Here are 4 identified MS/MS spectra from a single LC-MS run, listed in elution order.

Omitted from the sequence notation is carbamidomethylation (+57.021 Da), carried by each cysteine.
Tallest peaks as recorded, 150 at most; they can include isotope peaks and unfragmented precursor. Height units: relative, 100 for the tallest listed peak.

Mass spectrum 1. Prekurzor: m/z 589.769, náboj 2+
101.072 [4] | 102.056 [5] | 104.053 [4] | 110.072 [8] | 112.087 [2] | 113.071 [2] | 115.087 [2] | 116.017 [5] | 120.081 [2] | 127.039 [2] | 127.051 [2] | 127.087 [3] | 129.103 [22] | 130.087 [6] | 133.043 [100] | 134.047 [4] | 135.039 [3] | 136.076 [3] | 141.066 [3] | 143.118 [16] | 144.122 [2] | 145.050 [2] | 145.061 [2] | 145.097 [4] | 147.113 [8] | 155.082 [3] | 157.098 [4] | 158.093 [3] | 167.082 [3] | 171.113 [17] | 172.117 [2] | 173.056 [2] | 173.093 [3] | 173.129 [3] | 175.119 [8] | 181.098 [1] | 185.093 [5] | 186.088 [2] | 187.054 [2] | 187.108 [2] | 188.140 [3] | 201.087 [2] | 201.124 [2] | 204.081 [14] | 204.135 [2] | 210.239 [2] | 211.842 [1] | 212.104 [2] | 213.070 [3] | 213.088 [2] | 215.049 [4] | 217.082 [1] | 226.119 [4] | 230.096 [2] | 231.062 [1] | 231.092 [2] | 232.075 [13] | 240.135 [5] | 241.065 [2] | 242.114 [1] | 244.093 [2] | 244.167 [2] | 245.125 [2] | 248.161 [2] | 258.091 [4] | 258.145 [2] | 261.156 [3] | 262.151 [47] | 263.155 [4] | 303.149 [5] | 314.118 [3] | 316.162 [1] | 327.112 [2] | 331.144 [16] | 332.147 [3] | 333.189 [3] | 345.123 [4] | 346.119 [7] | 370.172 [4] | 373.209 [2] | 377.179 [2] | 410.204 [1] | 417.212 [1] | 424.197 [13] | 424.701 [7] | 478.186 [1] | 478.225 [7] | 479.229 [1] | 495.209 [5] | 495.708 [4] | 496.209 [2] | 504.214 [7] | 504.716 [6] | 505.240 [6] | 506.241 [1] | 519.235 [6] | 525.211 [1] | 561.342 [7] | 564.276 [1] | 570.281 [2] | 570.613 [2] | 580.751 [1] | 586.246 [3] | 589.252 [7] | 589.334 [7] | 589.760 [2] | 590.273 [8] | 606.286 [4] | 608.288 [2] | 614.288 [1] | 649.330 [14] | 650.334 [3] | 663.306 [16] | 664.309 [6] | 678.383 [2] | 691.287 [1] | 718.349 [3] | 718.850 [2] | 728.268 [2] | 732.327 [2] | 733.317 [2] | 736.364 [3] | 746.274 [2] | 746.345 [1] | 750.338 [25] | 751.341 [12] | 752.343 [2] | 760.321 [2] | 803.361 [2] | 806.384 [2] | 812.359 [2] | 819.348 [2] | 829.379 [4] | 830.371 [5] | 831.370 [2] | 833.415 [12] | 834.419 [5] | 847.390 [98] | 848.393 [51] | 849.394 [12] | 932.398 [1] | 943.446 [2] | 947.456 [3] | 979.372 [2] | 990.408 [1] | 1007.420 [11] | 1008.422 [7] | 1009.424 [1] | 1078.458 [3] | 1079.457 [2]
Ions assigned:
  101.072 imm Q
  129.103 y1-H2O
  130.087 y1-NH3
  133.043 a1
  134.047 a1 M+1
  136.076 imm Y
  147.113 y1
  187.108 y2-NH3
  204.081 a2
  204.135 y2
  232.075 b2
  261.156 y3
  346.119 b3
  370.172 int(ANPS)
  410.204 int(PSPQ)
  417.212 y8^2+
  649.330 y6
  650.334 y6 M+1
  718.349 y7-H2O
  736.364 y7
  833.415 y8
  834.419 y8 M+1
  947.456 y9
Suggested sequence: CANPSPQYGGK
Assignment confidence: 99%
Close rivals: none

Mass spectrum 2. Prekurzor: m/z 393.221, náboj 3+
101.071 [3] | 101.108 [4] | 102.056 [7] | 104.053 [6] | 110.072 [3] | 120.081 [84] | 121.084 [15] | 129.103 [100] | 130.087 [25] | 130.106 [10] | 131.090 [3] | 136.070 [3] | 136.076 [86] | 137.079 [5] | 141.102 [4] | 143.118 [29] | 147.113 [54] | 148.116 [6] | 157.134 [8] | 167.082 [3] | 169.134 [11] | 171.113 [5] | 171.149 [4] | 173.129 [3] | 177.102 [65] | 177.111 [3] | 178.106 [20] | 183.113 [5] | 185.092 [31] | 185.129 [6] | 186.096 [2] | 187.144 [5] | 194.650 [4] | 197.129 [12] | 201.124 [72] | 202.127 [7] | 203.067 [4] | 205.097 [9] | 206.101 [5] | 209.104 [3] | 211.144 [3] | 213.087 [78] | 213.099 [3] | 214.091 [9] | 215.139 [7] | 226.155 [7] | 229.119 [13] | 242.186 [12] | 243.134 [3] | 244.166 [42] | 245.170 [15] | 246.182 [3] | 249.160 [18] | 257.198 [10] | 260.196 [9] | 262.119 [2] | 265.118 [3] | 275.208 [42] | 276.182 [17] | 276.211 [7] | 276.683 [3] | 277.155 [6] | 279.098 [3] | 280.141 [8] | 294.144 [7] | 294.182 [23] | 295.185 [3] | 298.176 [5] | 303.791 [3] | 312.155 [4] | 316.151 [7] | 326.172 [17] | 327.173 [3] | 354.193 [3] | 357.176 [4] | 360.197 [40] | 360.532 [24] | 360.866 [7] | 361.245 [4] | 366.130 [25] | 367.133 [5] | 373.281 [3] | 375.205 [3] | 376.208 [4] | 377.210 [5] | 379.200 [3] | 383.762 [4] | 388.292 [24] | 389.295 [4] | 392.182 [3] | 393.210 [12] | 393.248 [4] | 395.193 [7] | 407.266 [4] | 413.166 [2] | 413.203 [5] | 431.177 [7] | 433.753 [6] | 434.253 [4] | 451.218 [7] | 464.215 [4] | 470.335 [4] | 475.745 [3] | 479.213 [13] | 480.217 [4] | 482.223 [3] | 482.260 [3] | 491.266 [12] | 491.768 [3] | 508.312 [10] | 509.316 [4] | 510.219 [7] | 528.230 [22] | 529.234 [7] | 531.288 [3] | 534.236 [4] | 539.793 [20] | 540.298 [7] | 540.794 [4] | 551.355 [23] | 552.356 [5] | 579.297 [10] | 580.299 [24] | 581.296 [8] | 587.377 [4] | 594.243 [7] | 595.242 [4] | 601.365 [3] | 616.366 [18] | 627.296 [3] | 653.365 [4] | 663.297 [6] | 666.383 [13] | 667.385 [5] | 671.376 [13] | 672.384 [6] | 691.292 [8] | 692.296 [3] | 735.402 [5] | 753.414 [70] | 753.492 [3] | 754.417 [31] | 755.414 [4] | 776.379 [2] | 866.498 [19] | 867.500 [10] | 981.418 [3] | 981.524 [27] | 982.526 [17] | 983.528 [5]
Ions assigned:
  101.108 imm K
  129.103 y1-H2O
  130.087 y1-NH3
  130.106 y1-H2O M+1
  131.090 y1-NH3 M+1
  136.076 imm Y
  137.079 imm Y M+1
  147.113 y1
  148.116 y1 M+1
  169.134 a2
  194.650 y3^2+
  197.129 b2
  257.198 y2-H2O
  275.208 y2
  276.182 y4^2+
  276.211 y2 M+1
  276.683 y4^2+ M+1
  294.144 b3-H2O
  312.155 b3
  316.151 int(DIS)
  326.172 int(PDI)
  327.173 int(PDI) M+1
  360.197 y9^3+
  360.532 y9^3+ M+1
  360.866 y9^3+ M+2
  366.130 int(SDY)
  367.133 int(SDY) M+1
  377.210 y6^2+
  388.292 y3
  389.295 y3 M+1
  392.182 int(DYI)
  413.203 int(PDIS)
  431.177 int(DISD)
  433.753 y7^2+
  434.253 y7^2+ M+1
  479.213 int(ISDY)
  480.217 int(ISDY) M+1
  482.260 y8-H2O^2+
  491.266 y8^2+
  491.768 y8^2+ M+1
  528.230 int(PDISD)
  529.234 int(PDISD) M+1
  539.793 y9^2+
  540.298 y9^2+ M+1
  540.794 y9^2+ M+2
  551.355 y4
  552.356 y4 M+1
  627.296 b6
  666.383 y5
  667.385 y5 M+1
  691.292 int(PDISDY)
  692.296 int(PDISDY) M+1
  735.402 y6-H2O
  753.414 y6
  754.417 y6 M+1
  755.414 y6 M+2
  866.498 y7
  867.500 y7 M+1
  981.524 y8
  982.526 y8 M+1
  983.528 y8 M+2
Suggested sequence: VPDISDYIKK
Assignment confidence: 99%
Close rivals: none

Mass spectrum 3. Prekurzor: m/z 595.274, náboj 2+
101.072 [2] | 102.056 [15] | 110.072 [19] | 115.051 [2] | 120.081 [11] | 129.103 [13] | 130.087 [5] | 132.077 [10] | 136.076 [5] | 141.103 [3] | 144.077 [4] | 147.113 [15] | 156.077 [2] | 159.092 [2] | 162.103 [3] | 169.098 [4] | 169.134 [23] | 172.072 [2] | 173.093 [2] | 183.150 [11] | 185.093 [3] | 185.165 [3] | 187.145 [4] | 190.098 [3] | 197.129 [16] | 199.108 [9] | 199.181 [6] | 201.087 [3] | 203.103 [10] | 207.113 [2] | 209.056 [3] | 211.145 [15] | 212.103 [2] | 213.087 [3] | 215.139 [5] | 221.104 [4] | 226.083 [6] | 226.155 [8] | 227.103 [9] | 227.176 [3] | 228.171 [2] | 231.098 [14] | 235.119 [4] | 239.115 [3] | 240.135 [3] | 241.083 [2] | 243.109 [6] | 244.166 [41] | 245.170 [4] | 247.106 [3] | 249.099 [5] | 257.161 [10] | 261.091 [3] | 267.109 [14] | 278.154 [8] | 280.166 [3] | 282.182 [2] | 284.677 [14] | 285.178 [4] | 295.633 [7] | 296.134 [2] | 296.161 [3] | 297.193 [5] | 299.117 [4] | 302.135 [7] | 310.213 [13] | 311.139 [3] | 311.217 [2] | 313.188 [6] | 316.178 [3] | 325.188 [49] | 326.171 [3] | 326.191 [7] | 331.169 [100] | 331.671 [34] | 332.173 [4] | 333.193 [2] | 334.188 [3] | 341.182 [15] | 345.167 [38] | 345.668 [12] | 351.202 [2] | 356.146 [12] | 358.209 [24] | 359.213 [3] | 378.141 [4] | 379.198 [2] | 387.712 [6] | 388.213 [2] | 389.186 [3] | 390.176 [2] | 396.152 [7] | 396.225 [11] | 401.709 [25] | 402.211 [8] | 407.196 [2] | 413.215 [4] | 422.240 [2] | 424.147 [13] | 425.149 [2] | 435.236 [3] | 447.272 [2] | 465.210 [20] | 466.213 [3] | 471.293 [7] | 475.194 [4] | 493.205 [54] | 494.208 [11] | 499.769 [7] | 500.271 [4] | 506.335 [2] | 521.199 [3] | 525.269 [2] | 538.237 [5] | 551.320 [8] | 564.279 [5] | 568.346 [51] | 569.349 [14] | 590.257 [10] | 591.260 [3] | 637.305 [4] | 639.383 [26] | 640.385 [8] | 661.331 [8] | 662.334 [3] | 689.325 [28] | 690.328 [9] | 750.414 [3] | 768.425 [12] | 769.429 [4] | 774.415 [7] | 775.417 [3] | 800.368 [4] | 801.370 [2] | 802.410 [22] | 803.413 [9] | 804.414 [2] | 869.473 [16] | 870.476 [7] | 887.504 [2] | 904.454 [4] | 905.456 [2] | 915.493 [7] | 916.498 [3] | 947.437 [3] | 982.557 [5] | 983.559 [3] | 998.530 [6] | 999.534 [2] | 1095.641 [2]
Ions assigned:
  101.072 imm Q
  102.056 imm E
  120.081 imm F
  129.103 y1-H2O
  130.087 y1-NH3
  136.076 imm Y
  147.113 y1
  226.083 b2-NH3
  243.109 b2
  278.154 y2
  389.186 y3-H2O
  390.176 b3
  407.196 y3
  538.237 y4
  637.305 y5
  800.368 y6
  801.370 y6 M+1
  947.437 y7
Suggested sequence: NQFYVMEMK
Assignment confidence: 90%
Close rivals: none

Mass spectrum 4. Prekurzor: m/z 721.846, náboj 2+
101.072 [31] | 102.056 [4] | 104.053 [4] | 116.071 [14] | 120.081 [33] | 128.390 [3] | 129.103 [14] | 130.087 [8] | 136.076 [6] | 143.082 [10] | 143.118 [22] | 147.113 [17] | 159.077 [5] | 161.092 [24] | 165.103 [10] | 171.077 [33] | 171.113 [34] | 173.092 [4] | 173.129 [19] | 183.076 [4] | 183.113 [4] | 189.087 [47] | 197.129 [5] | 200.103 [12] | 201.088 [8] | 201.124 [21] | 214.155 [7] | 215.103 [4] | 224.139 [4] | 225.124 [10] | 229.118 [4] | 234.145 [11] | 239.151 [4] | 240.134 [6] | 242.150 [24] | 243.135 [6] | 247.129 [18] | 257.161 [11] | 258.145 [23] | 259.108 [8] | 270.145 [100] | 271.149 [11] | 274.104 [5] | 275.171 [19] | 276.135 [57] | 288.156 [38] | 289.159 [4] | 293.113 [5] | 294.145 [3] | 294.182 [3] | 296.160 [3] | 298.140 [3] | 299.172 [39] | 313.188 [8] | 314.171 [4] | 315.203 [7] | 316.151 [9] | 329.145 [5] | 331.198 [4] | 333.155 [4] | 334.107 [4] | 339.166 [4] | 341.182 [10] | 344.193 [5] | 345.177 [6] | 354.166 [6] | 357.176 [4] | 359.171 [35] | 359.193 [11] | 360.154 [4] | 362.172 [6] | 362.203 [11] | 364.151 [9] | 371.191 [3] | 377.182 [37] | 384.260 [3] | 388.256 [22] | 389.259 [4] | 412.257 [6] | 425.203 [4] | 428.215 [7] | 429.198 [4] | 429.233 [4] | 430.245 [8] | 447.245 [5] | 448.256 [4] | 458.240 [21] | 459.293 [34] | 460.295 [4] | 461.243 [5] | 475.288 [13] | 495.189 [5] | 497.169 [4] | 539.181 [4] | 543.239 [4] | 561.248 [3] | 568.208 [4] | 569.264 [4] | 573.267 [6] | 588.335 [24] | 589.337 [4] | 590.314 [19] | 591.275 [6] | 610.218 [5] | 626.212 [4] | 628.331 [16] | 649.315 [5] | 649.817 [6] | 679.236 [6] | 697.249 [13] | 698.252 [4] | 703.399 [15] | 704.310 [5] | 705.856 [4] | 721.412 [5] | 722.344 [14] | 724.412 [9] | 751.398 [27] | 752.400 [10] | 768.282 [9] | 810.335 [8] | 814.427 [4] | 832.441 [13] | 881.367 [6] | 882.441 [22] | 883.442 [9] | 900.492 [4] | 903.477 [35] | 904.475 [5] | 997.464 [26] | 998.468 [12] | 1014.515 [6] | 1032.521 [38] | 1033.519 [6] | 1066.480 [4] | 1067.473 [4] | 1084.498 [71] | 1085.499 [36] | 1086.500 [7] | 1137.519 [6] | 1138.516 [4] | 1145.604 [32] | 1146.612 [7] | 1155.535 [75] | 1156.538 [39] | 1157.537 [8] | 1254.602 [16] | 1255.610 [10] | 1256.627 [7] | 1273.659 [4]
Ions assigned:
  101.072 imm Q
  102.056 imm E
  104.053 imm M
  129.103 y1-H2O
  130.087 y1-NH3
  136.076 imm Y
  147.113 y1
  159.077 int(AS)
  161.092 a2
  171.077 b2-H2O
  173.092 int(EA-CO)
  173.129 int(TV-CO)
  183.076 int(EA-H2O)
  183.113 int(TV-H2O)
  189.087 b2
  201.088 int(EA)
  201.124 int(TV)
  214.155 int(LQ-CO)
  242.150 int(LQ)
  257.161 y2-H2O
  258.145 y2-NH3
  270.145 b3-H2O
  271.149 b3-H2O M+1
  274.104 int(ASD)
  275.171 y2
  288.156 b3
  289.159 b3 M+1
  293.113 int(YE)
  296.160 int(EAL-H2O)
  313.188 int(ALQ)
  314.171 int(EAL)
  331.198 a4
  334.107 int(SDM)
  341.182 b4-H2O
  359.193 b4
  364.151 int(YEA)
  388.256 y3
  389.259 y3 M+1
  428.215 b5-H2O
  459.293 y4
  460.295 y4 M+1
  495.189 int(MYEA)
  497.169 int(SDMY)
  539.181 int(DMYE)
  543.239 b6-H2O
  561.248 b6
  569.264 y10-H2O^2+
  588.335 y5
  589.337 y5 M+1
  751.398 y6
  752.400 y6 M+1
  882.441 y7
  883.442 y7 M+1
  997.464 y8
  998.468 y8 M+1
  1066.480 y9-H2O
  1084.498 y9
  1085.499 y9 M+1
  1086.500 y9 M+2
  1137.519 y10-H2O
  1138.516 y10-H2O M+1
  1155.535 y10
  1156.538 y10 M+1
  1157.537 y10 M+2
  1254.602 y11
  1255.610 y11 M+1
Suggested sequence: STVASDMYEALQK
Assignment confidence: 99%
Close rivals: none
Probably mixed in: VAQLEAEIDIQSK (2+, m/z 722.39): b2 171.113, y2 234.145, b3 299.172, y3 362.203, b4 412.257, y4 475.288, y5 590.314, y6 703.399, y7 832.441, y8 903.477, y9 1032.521, y10 1145.604, y11 1273.659

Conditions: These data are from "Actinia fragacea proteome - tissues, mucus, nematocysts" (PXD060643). The material is from Actinia fragacea. Proteolytic enzyme: trypsin. The peptide ions were fragmented by HCD; the mass spectrometer was Q Exactive HF.